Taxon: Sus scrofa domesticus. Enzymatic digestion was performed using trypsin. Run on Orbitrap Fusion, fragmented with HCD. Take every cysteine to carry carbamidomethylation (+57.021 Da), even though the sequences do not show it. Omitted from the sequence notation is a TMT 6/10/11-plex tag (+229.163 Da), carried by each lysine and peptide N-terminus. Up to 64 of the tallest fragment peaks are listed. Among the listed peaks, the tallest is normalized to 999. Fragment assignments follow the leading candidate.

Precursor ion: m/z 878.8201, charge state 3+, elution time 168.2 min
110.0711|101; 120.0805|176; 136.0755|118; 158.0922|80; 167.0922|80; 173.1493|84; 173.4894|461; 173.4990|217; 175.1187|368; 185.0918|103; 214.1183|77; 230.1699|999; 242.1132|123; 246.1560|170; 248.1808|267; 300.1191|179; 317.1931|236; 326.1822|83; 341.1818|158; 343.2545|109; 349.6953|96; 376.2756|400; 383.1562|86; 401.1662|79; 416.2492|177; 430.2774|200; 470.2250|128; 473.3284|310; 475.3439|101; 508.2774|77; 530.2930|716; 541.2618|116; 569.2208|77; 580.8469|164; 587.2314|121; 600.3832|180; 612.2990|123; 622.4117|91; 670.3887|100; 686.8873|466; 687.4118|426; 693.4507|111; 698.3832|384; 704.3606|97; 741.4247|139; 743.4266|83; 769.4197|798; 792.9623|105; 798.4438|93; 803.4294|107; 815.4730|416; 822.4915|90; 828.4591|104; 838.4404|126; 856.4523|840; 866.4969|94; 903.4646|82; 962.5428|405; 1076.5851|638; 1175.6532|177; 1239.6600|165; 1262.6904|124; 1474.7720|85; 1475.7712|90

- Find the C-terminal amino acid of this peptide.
  Arginine (R)

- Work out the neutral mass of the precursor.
  By the relation M = (m/z − 1.00728) × 3, M is 2633.438 Da.

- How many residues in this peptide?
  19 amino acid residues.

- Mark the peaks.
  175.1187 is y1; 246.1560 is y2; 903.4646 is y8; 1262.6904 is y11; 1474.7720 is y13; 704.3606 is b4; 803.4294 is b5; 580.8469 is b6++; 686.8873 is b8++; 743.4266 is b9++; 792.9623 is b10++; 866.4969 is b11++; 158.0922 is y1-NH3; 326.1822 is y3-NH3; 120.0805 is imm. F; 230.1699 is tag ion; 1475.7712 is y13 iso1

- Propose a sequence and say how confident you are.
  CQSVVKPDIVFFGENLPAR (0.99)

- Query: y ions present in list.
  y1, y2, y8, y11 and y13.

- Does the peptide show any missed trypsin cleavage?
  It has none.

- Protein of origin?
  NAD-dependent protein deacetylase sirtuin-2 (A0A8D1K0T3), residues 404 to 422 (not unique: other genes encoding it, 22).

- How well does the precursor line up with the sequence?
  Calculated m/z 878.8208 implies an error of -0.8 ppm.